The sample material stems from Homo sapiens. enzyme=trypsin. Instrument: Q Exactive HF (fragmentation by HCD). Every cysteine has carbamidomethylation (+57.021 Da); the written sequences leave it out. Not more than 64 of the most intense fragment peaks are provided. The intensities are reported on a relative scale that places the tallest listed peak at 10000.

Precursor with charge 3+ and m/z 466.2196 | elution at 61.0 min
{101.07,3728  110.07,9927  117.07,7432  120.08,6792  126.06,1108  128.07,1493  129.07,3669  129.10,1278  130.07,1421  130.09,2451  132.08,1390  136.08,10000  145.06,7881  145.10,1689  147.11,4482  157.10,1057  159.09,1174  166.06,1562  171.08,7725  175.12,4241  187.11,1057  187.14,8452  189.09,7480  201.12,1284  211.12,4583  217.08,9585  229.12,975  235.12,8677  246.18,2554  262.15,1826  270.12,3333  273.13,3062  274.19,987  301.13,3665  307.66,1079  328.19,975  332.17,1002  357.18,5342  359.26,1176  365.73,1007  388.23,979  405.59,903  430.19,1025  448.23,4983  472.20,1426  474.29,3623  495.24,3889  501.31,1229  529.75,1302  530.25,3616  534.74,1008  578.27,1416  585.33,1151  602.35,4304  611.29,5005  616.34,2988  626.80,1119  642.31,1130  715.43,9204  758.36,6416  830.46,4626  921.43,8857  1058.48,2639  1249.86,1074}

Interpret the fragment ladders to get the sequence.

The neutral mass is 1395.637 Da for the 3+ precursor at m/z 466.2196.

The y series is read from the C-terminus and starts from water plus a proton (19.018):
y1 175.12: +156.10 = R
y2 262.15: +87.03 = S
y3 448.23: +186.08 = W
y4 611.29: +163.06 = Y
y5 758.36: +147.07 = F
y6 921.43: +163.07 = Y
y7 1058.48: +137.05 = H
From the last y ion up to MH+: 338.16 = an open gap

Putting the steps together: {338.16}HYFYWSR. This is not a full sequence.

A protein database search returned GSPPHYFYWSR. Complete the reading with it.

The gap of 338.16 is GSPP, calculated 338.159.
The whole peptide comes to 1395.636 Da, against 1395.637 measured.

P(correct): 99%
Peak annotations: 136.08 is imm. Y, 110.07 is imm. H, 921.43 is y6, 145.06 is b2, 117.07 is a2, 120.08 is imm. F, 758.36 is y5, 611.29 is y4, 448.23 is y3, 175.12 is y1, 495.24 is int. PPHY, 1058.48 is y7, 262.15 is y2, 578.27 is y8++, 529.75 is y7++, 159.09 is imm. W, 642.31 is int. PPHYF, 626.80 is y9++, 332.17 is int. PPH